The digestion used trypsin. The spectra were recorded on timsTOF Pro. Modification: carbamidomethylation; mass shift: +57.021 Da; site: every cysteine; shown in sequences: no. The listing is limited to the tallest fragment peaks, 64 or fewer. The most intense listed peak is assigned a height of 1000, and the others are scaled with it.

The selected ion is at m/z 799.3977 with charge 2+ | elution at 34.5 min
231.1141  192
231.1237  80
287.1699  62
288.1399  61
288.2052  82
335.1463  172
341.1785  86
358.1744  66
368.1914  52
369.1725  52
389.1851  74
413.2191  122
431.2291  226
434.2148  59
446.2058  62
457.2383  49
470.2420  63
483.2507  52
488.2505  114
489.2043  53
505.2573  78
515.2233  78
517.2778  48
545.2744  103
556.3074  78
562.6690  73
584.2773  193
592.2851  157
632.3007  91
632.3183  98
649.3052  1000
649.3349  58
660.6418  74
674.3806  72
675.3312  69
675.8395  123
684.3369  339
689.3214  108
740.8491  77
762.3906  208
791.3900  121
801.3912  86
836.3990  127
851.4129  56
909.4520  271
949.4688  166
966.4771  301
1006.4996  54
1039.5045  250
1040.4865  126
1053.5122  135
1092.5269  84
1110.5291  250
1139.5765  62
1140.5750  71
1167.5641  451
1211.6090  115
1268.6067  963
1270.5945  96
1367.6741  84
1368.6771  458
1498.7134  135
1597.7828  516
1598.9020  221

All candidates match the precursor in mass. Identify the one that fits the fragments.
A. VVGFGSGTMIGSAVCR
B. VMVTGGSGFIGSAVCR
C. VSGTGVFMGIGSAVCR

(B)
Per candidate, the matched b and y ions number 10 for A, 25 for B and 10 for C.

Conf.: 99%
Assignments: b2 at 231.1141 | y2 at 335.1463 | MVTG internal at 389.1851 | b4-H2O at 413.2191 | b4 at 431.2291 | y3 at 434.2148 | b5-H2O at 470.2420 | b5 at 488.2505 | y4 at 505.2573 | a6 at 517.2778 | b6 at 545.2744 | y12^2 at 584.2773 | y5 at 592.2851 | b7 at 632.3007 | y6 at 649.3052 | y14-H2O^2 at 675.3312 | y14-NH3^2 at 675.8395 | y14^2 at 684.3369 | b8 at 689.3214 | y15-H2O^2 at 740.8491 | y7 at 762.3906 | b9 at 836.3990 | y8 at 909.4520 | b10 at 949.4688 | y9 at 966.4771 | b11 at 1006.4996 | y10 at 1053.5122 | y11-H2O at 1092.5269 | y11 at 1110.5291 | y12 at 1167.5641 | y13 at 1268.6067 | y14 at 1367.6741 | y15 at 1498.7134 | prec at 1597.7828